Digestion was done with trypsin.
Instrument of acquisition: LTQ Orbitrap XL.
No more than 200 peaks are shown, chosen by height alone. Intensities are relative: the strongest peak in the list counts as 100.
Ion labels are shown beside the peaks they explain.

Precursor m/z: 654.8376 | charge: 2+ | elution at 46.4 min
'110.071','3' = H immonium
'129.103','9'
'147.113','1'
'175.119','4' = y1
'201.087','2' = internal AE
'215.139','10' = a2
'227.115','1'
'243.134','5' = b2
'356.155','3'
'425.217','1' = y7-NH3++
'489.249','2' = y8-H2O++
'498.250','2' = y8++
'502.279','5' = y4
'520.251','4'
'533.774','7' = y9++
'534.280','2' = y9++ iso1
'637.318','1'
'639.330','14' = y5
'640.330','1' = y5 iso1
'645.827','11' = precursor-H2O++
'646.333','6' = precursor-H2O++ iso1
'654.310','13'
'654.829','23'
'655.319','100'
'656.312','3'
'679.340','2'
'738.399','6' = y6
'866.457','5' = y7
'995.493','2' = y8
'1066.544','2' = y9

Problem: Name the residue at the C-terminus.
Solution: Arginine, i.e. R.

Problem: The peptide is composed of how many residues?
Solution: Residue count: 11.

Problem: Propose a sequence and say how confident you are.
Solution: ELAEQVHNNVR 99%